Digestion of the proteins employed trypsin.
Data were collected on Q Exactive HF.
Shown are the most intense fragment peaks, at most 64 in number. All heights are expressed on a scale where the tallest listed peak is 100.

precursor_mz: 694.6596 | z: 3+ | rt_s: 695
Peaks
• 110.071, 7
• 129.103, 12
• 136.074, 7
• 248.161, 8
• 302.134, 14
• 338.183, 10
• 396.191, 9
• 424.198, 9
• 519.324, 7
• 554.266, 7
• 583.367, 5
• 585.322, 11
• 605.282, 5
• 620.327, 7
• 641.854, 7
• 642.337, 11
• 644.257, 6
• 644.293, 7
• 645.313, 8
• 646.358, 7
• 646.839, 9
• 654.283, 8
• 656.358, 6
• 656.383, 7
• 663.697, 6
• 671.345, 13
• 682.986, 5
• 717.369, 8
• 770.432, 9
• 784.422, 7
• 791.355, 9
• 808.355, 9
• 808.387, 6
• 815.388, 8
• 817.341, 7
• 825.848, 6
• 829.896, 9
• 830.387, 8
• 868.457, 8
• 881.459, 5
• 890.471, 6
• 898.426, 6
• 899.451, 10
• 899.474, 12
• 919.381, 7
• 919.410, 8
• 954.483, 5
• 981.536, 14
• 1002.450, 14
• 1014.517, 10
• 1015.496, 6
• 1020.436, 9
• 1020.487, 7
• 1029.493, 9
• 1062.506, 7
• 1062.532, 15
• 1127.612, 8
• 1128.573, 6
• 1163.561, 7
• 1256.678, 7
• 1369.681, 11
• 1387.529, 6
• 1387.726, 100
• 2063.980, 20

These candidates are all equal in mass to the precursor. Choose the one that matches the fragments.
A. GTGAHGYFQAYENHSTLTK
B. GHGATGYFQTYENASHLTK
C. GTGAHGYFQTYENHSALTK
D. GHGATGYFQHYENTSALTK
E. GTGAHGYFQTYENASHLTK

C, that is, GTGAHGYFQTYENHSALTK. Number of matched b and y ions: 7 for A, 10 for B, 13 for C, 8 for D and 11 for E.

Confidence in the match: 0.99
Labelled peaks: {"248.161": "y2+ +TK", "519.324": "y5+ +SAL", "656.383": "y6+ +H", "899.451": "y8+ +EN", "1062.532": "y9+ +Y", "1163.561": "y10+ +T", "829.896": "y14++", "898.426": "y15++ +H", "424.198": "b5+", "791.355": "b8+ +GYF", "919.410": "b9+ +Q", "1020.436": "b10+ +T", "825.848": "b15++", "129.103": "y1-H2O+", "881.459": "y8-H2O+", "1002.450": "b10-H2O+", "817.341": "b15-NH3++", "110.071": "H immonium", "136.074": "Y immonium"}